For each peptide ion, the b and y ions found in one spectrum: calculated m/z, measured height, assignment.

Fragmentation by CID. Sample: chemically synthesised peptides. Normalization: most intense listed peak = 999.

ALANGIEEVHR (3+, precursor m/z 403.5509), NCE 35
175.12 10 y1
185.13 114 b2
206.13 2 y3^2
256.17 11 b3
270.65 3 y4^2
312.18 7 y2
335.17 7 y5^2
370.21 5 b4
391.71 22 y6^2
411.25 3 y3
420.22 29 y7^2
427.23 2 b5
477.24 91 y8^2
512.76 999 y9^2
517.77 3 b10^2
540.29 9 y4
540.31 9 b6
569.30 34 y10^2
669.33 11 y5
669.36 11 b7
782.42 1 y6
798.40 2 b8
839.44 1 y7

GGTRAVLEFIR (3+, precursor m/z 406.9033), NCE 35
115.05 1 b2
144.61 4 y2^2
175.12 206 y1
186.60 4 b4^2
216.10 9 b3
218.14 103 y3^2
222.12 1 b5^2
271.66 248 b6^2
282.66 136 y4^2
288.20 225 y2
328.20 632 b7^2
339.20 623 y5^2
372.20 212 b4
388.74 158 y6^2
392.72 721 b8^2
424.26 7 y7^2
435.27 911 y3
443.24 45 b5
466.25 131 b9^2
502.31 39 y8^2
522.80 29 b10^2
542.30 410 b6
552.83 115 y9^2
564.31 999 y4
581.34 29 y10^2
655.39 196 b7
677.40 355 y5
776.47 2 y6
784.43 36 b8
931.50 2 b9

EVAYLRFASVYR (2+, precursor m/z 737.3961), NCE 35
229.12 13 b2
300.16 27 b3
338.18 38 y2
371.70 4 y6^2
437.25 25 y3
440.24 2 b7^2
449.75 14 y7^2
463.22 16 b4
506.29 30 y8^2
524.28 93 y4
576.30 10 b5
587.82 37 y9^2
595.32 120 y5
623.34 62 y10^2
672.87 999 y11^2
732.40 13 b6
742.39 130 y6
879.47 21 b7
898.49 13 y7
950.51 69 b8
1011.57 9 y8
1037.54 45 b9
1136.61 202 b10
1174.64 3 y9
1245.67 3 y10
1299.67 262 b11

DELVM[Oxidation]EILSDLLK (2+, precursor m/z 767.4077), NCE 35
245.08 133 b2
260.20 45 y2
358.16 276 b3
373.28 57 y3
401.26 2 y7^2
457.23 176 b4
465.78 1 y8^2
488.31 274 y4
539.30 59 y9^2
575.34 676 y5
588.83 145 y10^2
604.26 108 b5
645.37 315 y11^2
688.42 508 y6
709.89 24 y12^2
733.31 113 b6
801.51 231 y7
846.39 289 b7
930.55 329 y8
959.48 435 b8
1046.51 179 b9
1077.59 999 y9
1161.53 47 b10
1176.65 324 y10
1274.62 128 b11
1289.74 72 y11
1387.70 195 b12
1418.78 1 y12

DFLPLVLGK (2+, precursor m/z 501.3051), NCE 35
147.11 1 y1
204.13 23 y2
263.10 270 b2
265.19 2 y5^2
313.72 47 y6^2
317.22 39 y3
370.26 49 y7^2
376.19 241 b3
416.29 15 y4
443.79 7 y8^2
473.24 16 b4
529.37 12 y5
586.32 9 b5
626.42 999 y6
685.39 36 b6
739.51 341 y7
798.48 45 b7
855.50 6 b8
886.58 2 y8

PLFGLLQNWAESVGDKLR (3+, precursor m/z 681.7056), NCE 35
208.65 7 y3^2
211.14 81 b2
266.17 1 y4^2
288.20 11 y2
294.68 4 y5^2
344.21 6 y6^2
358.21 56 b3
387.73 38 y7^2
415.23 37 b4
416.30 70 y3
452.25 12 y8^2
487.77 22 y9^2
528.32 110 b5
531.32 19 y4
580.81 23 y10^2
588.35 133 y5
637.83 143 y11^2
641.40 90 b6
687.41 24 y6
701.86 124 y12^2
758.40 273 y13^2
769.46 47 b7
774.45 77 y7
814.94 92 y14^2
843.45 436 y15^2
878.46 2 b16^2
883.50 38 b8
903.49 71 y8
916.99 999 y16^2
935.00 11 b17^2
973.53 282 y17^2
974.53 151 y9
1069.58 16 b9
1140.62 12 b10
1160.61 16 y10
1269.66 12 b11
1274.65 17 y11
1356.69 4 b12
1402.71 4 y12
1455.76 1 b13
1512.78 1 b14
1515.79 1 y13
1627.81 5 b15
1628.88 5 y14
1685.90 1 y15
1755.91 1 b16

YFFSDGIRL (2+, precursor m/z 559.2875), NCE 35
287.17 3 y5^2
288.20 105 y2
311.14 387 b2
401.29 16 y3
404.22 39 y7^2
458.21 226 b3
458.31 226 y4
477.76 19 y8^2
493.74 226 b8^2
545.24 35 b4
573.34 93 y5
660.27 373 b5
660.37 373 y6
717.29 9 b6
807.44 999 y7
830.37 59 b7
954.50 30 y8
986.47 23 b8

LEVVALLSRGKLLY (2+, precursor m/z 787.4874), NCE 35
243.13 129 b2
295.17 34 y2
342.20 225 b3
408.25 26 y3
441.27 75 b4
475.30 1 y8^2
491.31 2 b9^2
512.31 146 b5
519.82 29 b10^2
531.84 7 y9^2
536.34 26 y4
567.36 43 y10^2
583.87 69 b11^2
593.37 99 y5
616.89 92 y11^2
625.39 232 b6
640.41 999 b12^2
666.42 176 y12^2
696.95 795 b13^2
730.95 38 y13^2
738.48 146 b7
749.47 115 y6
825.51 110 b8
836.50 403 y7
949.58 360 y8
981.61 376 b9
1038.63 136 b10
1062.67 287 y9
1133.70 320 y10
1166.73 457 b11
1232.77 95 y11
1279.81 80 b12
1331.84 26 y12
1392.89 3 b13

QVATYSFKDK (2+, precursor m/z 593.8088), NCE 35
228.13 127 b2
262.14 99 y2
299.17 61 b3
312.67 3 y5^2
390.23 55 y3
394.20 20 y6^2
400.22 30 b4
444.73 136 y7^2
463.24 9 b8^2
480.25 122 y8^2
520.76 121 b9^2
529.78 138 y9^2
537.30 120 y4
563.28 104 b5
624.34 347 y5
650.31 13 b6
787.40 380 y6
797.38 17 b7
888.45 262 y7
925.48 28 b8
959.48 999 y8
1040.50 120 b9
1058.55 49 y9

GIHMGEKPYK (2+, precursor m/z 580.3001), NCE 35
171.11 2 b2
308.17 256 b3
310.18 34 y2
313.14 16 b6^2
361.20 13 y6^2
377.19 9 b7^2
407.23 198 y3
425.72 6 b8^2
426.72 22 y7^2
439.21 125 b4
495.25 999 y8^2
496.23 190 b5
507.25 108 b9^2
535.32 210 y4
625.28 182 b6
664.37 55 y5
721.39 363 y6
753.37 147 b7
850.42 16 b8
852.43 339 y7
989.49 31 y8
1013.49 141 b9
1102.57 1 y9

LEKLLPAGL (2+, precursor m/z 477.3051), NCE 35
132.10 1 y1
189.12 70 y2
242.66 6 b4^2
243.13 127 b2
260.16 24 y3
299.20 2 b5^2
347.73 2 b6^2
356.24 16 y7^2
357.21 999 y4
371.23 62 b3
383.25 13 b7^2
411.76 75 b8^2
420.76 13 y8^2
470.30 83 y5
484.31 140 b4
583.38 60 y6
597.40 993 b5
694.45 28 b6
711.48 350 y7
765.49 161 b7
822.51 87 b8
840.52 48 y8

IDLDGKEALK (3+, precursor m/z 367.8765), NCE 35
130.60 44 y2^2
147.11 97 y1
229.12 874 b2
230.64 115 y4^2
260.20 23 y2
294.69 8 y5^2
331.23 71 y3
342.20 78 b3
380.71 191 y7^2
386.20 19 b7^2
421.72 41 b8^2
457.23 999 b4
460.28 151 y4
478.26 30 b9^2
514.25 12 b5
588.37 6 y5
642.35 10 b6
645.39 83 y6
760.42 63 y7
771.39 1 b7
842.43 75 b8
873.50 1 y8

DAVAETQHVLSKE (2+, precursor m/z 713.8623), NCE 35
276.16 130 y2
286.14 180 b3
357.18 74 b4
363.19 317 y3
471.26 36 y8^2
476.23 367 b9^2
476.27 367 y4
486.22 90 b5
532.77 24 b10^2
535.78 59 y9^2
571.30 514 y10^2
575.34 227 y5
576.29 60 b11^2
587.27 57 b6
620.83 450 y11^2
640.34 124 b12^2
656.35 471 y12^2
840.46 135 y7
852.38 269 b8
941.51 441 y8
951.45 631 b9
1064.54 999 b10
1070.55 340 y9
1141.58 533 y10
1151.57 326 b11
1240.65 18 y11
1279.66 22 b12